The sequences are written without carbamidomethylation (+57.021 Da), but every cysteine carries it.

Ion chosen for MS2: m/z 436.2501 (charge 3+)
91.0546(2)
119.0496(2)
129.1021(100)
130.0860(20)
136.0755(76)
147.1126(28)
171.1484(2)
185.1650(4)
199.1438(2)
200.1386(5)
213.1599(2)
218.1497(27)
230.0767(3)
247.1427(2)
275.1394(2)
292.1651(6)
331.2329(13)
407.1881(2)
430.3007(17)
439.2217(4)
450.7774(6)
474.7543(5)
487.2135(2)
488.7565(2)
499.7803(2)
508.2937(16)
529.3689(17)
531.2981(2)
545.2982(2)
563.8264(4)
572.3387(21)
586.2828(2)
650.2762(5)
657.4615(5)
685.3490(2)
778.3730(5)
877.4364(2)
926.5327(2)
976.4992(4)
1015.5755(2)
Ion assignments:
- y1-18, 129.10
- y1-17, 130.09
- immonium Y, 136.08
- y1, 147.11
- int VV-28, 171.15
- int VI-28, 185.17
- int VV, 199.14
- y2-18, 200.14
- int VI, 213.16
- y2, 218.15
- int DN, 230.08
- b2-17, 275.14
- b2, 292.17
- y3, 331.23
- b3, 407.19
- y4, 430.30
- b7^2, 439.22
- y8^2, 450.78
- int KDNE, 487.21
- b8^2, 488.76
- y9-17^2, 499.78
- y9^2, 508.29
- y5, 529.37
- b9^2, 545.30
- y10-17^2, 563.83
- y10^2, 572.34
- b5, 650.28
- y6, 657.46
- b6, 778.37
- b7, 877.44
- b8, 976.50
- y9, 1015.58
What it could be:
* YKDNEKVVIAK - 99%
Calculated monoisotopic mass: 1305.7293 Da; Precursor mass error: -0.6 ppm; Bonds covered: 9 of 10; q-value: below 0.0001; Order not shown by the fragments: N4-E5

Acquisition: This one is from Nasonia vitripennis. Protease for the digest: trypsin. Mass spectrometer used: Q Exactive HF.